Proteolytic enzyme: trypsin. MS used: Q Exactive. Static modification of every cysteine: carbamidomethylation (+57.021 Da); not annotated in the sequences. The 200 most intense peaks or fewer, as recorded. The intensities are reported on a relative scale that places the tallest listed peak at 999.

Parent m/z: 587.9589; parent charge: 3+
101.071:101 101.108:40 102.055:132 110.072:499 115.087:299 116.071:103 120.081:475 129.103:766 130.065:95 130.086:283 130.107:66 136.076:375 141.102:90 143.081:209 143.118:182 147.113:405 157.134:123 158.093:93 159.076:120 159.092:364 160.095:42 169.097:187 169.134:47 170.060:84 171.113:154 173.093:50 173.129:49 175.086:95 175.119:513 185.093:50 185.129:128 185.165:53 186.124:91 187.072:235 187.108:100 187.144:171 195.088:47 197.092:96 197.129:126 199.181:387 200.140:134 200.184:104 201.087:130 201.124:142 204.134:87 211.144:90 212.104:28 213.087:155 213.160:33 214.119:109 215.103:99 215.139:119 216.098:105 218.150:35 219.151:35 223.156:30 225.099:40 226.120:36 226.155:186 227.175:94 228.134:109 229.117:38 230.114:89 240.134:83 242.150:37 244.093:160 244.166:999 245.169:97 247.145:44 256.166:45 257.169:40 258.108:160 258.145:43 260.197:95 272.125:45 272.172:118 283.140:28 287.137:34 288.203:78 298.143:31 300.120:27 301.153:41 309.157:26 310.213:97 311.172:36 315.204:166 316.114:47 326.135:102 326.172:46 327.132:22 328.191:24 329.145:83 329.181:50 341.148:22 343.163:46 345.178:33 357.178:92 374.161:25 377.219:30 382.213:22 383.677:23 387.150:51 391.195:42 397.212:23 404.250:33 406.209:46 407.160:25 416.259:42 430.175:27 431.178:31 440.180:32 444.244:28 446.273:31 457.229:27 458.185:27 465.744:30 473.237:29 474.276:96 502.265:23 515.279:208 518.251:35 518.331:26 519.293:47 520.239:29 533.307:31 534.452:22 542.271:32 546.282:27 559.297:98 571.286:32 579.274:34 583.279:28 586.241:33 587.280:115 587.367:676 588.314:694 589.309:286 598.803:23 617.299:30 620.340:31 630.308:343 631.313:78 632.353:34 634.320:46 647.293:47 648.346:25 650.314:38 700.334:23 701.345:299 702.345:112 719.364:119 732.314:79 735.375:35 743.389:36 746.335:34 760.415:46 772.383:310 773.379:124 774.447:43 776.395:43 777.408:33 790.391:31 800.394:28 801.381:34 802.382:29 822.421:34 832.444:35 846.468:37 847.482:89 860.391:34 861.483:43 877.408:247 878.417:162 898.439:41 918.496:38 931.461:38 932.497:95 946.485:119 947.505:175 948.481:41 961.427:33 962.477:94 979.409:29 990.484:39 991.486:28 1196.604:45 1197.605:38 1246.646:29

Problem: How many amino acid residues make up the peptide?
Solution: Residue count: 17.

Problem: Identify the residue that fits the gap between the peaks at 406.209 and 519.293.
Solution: The residue mass of leucine or isoleucine (L/I) is 113.084, which matches the gap of 113.084.

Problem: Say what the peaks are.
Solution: 147.113 is y1+ +K, 244.166 is y2+ +P, 315.204 is y3+ +A, 444.244 is y4+ +E, 515.279 is y5+ +A, 258.145 is y5++, 630.308 is y6+ +D, 701.345 is y7+ +A, 772.383 is y8+ +A, 406.209 is b3+ +KYN, 519.293 is b4+ +I, 634.320 is b5+ +D, 877.408 is b8+ +ADG, 990.484 is b9+ +L, 129.103 is y1-H2O+, 130.086 is y1-NH3+, 226.155 is y2-H2O+, 502.265 is b4-NH3+, 617.299 is b5-NH3+, 101.108 is a1+, 242.150 is int(GLA), 244.093 is int(ADG), 256.166 is int(LAA), 258.108 is int(AAD), 272.125 is int(AEA), 316.114 is int(DAE), 329.145 is int(AADA), 343.163 is int(NID), 357.178 is int(ADGL), 387.150 is int(ADAE), 391.195 is int(YNI), 102.055 is imm(E), 136.076 is imm(Y), 130.107 is y1-H2O+ isotope, 245.169 is y2+ isotope, 631.313 is y6+ isotope, 702.345 is y7+ isotope, 878.417 is b8+ isotope, 991.486 is b9+ isotope

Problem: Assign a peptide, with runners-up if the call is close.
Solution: KYNIDADGLAADAEAPK
Confidence: 0.99

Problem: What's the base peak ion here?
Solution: m/z 244.166 represents y2+, namely the last 2 residues (PK), charge 1+.